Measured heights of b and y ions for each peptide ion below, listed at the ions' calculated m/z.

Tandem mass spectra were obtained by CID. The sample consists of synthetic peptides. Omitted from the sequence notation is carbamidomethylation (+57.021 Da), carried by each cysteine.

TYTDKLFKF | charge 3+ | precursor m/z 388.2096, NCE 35
(166.086, 3) <y1>
(265.118, 14) <b2>
(277.670, 7) <y4²⁺>
(341.718, 5) <y5²⁺>
(361.690, 3) <b6²⁺>
(399.231, 2) <y6²⁺>
(441.250, 12) <y3>
(449.755, 100) <y7²⁺>
(499.271, 2) <b8²⁺>
(531.287, 12) <y8²⁺>
(554.334, 2) <y4>
(609.288, 1) <b5>

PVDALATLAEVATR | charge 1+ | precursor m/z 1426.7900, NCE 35
(446.272, 4) <y4>
(496.277, 2) <b5>
(567.314, 3) <b6>
(646.352, 1) <y6>
(668.361, 1) <b7>
(759.436, 2) <y7>
(781.445, 1) <b8>
(852.483, 2) <b9>
(860.484, 2) <y8>
(931.521, 2) <y9>
(981.525, 2) <b10>
(1044.605, 2) <y10>
(1080.594, 2) <b11>
(1115.642, 100) <y11>
(1230.669, 5) <y12>

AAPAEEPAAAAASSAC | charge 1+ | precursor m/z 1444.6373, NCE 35
(569.257, 1) <b6>
(637.261, 1) <y7>
(666.309, 7) <b7>
(708.298, 3) <y8>
(737.346, 9) <b8>
(808.384, 18) <b9>
(876.388, 30) <y10>
(879.421, 27) <b10>
(950.458, 23) <b11>
(1005.431, 7) <y11>
(1021.495, 26) <b12>
(1108.527, 17) <b13>
(1134.473, 2) <y12>
(1195.559, 13) <b14>
(1266.596, 36) <b15>
(1302.563, 100) <y14>
(1373.600, 1) <y15>

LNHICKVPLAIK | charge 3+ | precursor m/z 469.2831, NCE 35
(147.113, 2) <y1>
(183.100, 3) <b3²⁺>
(228.134, 6) <b2>
(260.197, 2) <y2>
(271.189, 19) <y5²⁺>
(319.658, 4) <b5²⁺>
(320.723, 8) <y6²⁺>
(331.234, 4) <y3>
(365.193, 6) <b3>
(383.705, 11) <b6²⁺>
(384.771, 3) <y7²⁺>
(433.239, 66) <b7²⁺>
(444.318, 5) <y4>
(464.786, 3) <y8²⁺>
(478.277, 2) <b4>
(521.328, 10) <y9²⁺>
(541.371, 100) <y5>
(573.826, 8) <b10²⁺>
(589.858, 38) <y10²⁺>
(630.368, 8) <b11²⁺>
(638.308, 9) <b5>
(640.439, 9) <y6>
(646.879, 14) <y11²⁺>
(766.403, 13) <b6>
(768.534, 1) <y7>
(865.471, 7) <b7>
(928.565, 1) <y8>

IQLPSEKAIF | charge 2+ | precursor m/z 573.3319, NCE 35
(166.086, 7) <y1>
(242.150, 51) <b2>
(279.170, 8) <y2>
(355.234, 46) <b3>
(396.219, 2) <y7²⁺>
(434.250, 23) <b8²⁺>
(452.287, 2) <b4>
(452.761, 5) <y8²⁺>
(478.302, 3) <y4>
(490.792, 100) <b9²⁺>
(516.790, 5) <y9²⁺>
(539.319, 1) <b5>
(668.361, 7) <b6>
(694.377, 3) <y6>
(791.430, 91) <y7>
(796.456, 3) <b7>
(867.493, 30) <b8>
(904.514, 59) <y8>
(980.578, 49) <b9>

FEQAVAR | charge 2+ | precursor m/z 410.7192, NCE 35
(175.119, 6) <y1>
(246.156, 13) <y2>
(272.664, 7) <y5²⁺>
(277.118, 59) <b2>
(337.185, 3) <y6²⁺>
(345.224, 13) <y3>
(405.177, 17) <b3>
(416.262, 23) <y4>
(476.214, 7) <b4>
(544.320, 100) <y5>
(575.282, 5) <b5>
(646.320, 2) <b6>
(673.363, 5) <y6>

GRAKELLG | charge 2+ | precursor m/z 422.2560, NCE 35
(189.123, 12) <y2>
(214.130, 3) <b2>
(285.167, 1) <b3>
(302.207, 6) <y3>
(328.198, 17) <b6²⁺>
(384.740, 100) <b7²⁺>
(393.745, 6) <y7²⁺>
(413.262, 40) <b4>
(542.305, 18) <b5>
(630.382, 3) <y6>
(655.389, 30) <b6>

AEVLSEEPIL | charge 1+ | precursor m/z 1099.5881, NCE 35
(342.239, 6) <y3>
(413.239, 5) <b4>
(471.281, 12) <y4>
(500.271, 5) <b5>
(600.324, 3) <y5>
(629.314, 10) <b6>
(687.356, 12) <y6>
(758.357, 100) <b7>
(800.440, 14) <y7>
(855.409, 12) <b8>
(899.508, 6) <y8>
(968.494, 55) <b9>
(1028.551, 3) <y9>

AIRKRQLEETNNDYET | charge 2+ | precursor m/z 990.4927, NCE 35
(469.325, 1) <b4>
(498.309, 1) <b8²⁺>
(562.830, 3) <b9²⁺>
(727.397, 1) <b12²⁺>
(753.484, 2) <b6>
(756.334, 1) <y12²⁺>
(784.911, 100) <b13²⁺>
(866.568, 5) <b7>
(930.964, 28) <b15²⁺>
(995.611, 1) <b8>
(1124.653, 2) <b9>

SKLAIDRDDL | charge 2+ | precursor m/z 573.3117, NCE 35
(216.134, 28) <b2>
(247.129, 2) <y2>
(329.218, 19) <b3>
(373.688, 2) <y6²⁺>
(392.737, 1) <b7²⁺>
(400.255, 18) <b4>
(450.251, 21) <b8²⁺>
(465.748, 1) <y8²⁺>
(507.764, 90) <b9²⁺>
(513.340, 25) <b5>
(518.257, 19) <y4>
(529.796, 11) <y9²⁺>
(628.366, 14) <b6>
(633.284, 40) <y5>
(746.368, 43) <y6>
(784.468, 6) <b7>
(817.405, 100) <y7>
(899.495, 3) <b8>
(930.489, 85) <y8>
(1014.521, 5) <b9>

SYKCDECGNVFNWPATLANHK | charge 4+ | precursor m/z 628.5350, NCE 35
(251.103, 3) <b2>
(252.145, 1) <y7³⁺>
(284.172, 2) <y2>
(327.631, 2) <b5²⁺>
(342.195, 1) <y6²⁺>
(346.522, 1) <y9³⁺>
(379.198, 2) <b3>
(384.537, 2) <y10³⁺>
(392.153, 5) <b6²⁺>
(398.215, 1) <y3>
(426.240, 8) <y8²⁺>
(433.560, 4) <y11³⁺>
(466.582, 7) <y12³⁺>
(469.252, 5) <y4>
(472.168, 10) <b7²⁺>
(500.679, 4) <b8²⁺>
(504.597, 3) <y13³⁺>
(519.280, 12) <y9²⁺>
(523.604, 4) <y14³⁺>
(539.228, 4) <b4>
(557.700, 11) <b9²⁺>
(576.301, 25) <y10²⁺>
(582.336, 4) <y5>
(607.234, 50) <b10²⁺>
(619.962, 17) <y16³⁺>
(649.836, 100) <y11²⁺>
(654.255, 7) <b5>
(658.304, 3) <y17³⁺>
(680.768, 16) <b11²⁺>
(683.383, 6) <y6>
(699.370, 34) <y12²⁺>
(711.647, 6) <y18³⁺>
(737.790, 4) <b12²⁺>
(754.421, 44) <y7>
(756.391, 20) <y13²⁺>
(783.298, 8) <b6>
(784.902, 35) <y14²⁺>
(789.009, 4) <b20³⁺>
(808.700, 3) <y20³⁺>
(830.830, 3) <b13²⁺>
(851.473, 15) <y8>
(864.917, 10) <y15²⁺>
(914.875, 1) <b15²⁺>
(929.439, 1) <y16²⁺>
(943.328, 3) <b7>
(965.398, 4) <b16²⁺>
(1000.350, 2) <b8>
(1037.553, 1) <y9>
(1066.968, 1) <y18²⁺>
(1114.393, 2) <b9>

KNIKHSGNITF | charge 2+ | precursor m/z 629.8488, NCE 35
(267.134, 3) <y2>
(356.229, 3) <b3>
(383.222, 2) <b7²⁺>
(440.243, 1) <b8²⁺>
(452.238, 2) <y8²⁺>
(484.324, 9) <b4>
(496.785, 24) <b9²⁺>
(508.780, 2) <y9²⁺>
(547.309, 100) <b10²⁺>
(565.801, 9) <y10²⁺>
(621.383, 42) <b5>
(638.314, 2) <y6>
(708.415, 1) <b6>
(765.437, 3) <b7>
(775.373, 13) <y7>
(879.480, 3) <b8>
(903.468, 4) <y8>
(992.564, 7) <b9>
(1093.611, 1) <b10>
(1130.595, 5) <y10>

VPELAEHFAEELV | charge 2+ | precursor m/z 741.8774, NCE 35
(231.170, 3) <y2>
(326.171, 1) <b3>
(360.213, 1) <y3>
(489.255, 1) <y4>
(497.753, 2) <b9²⁺>
(510.292, 2) <b5>
(560.293, 2) <y5>
(562.275, 5) <b10²⁺>
(579.295, 2) <y10²⁺>
(626.796, 100) <b11²⁺>
(639.335, 2) <b6>
(643.817, 2) <y11²⁺>
(683.338, 52) <b12²⁺>
(692.343, 8) <y12²⁺>
(707.361, 1) <y6>
(776.394, 2) <b7>
(844.420, 1) <y7>
(923.462, 3) <b8>
(973.463, 1) <y8>
(994.499, 7) <b9>
(1044.500, 2) <y9>
(1123.542, 8) <b10>
(1157.584, 1) <y10>
(1252.584, 19) <b11>
(1365.668, 1) <b12>

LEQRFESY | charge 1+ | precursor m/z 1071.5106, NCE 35
(398.156, 2) <y3>
(527.294, 11) <b4>
(674.362, 6) <b5>
(701.325, 3) <y5>
(803.405, 37) <b6>
(829.384, 100) <y6>
(890.437, 14) <b7>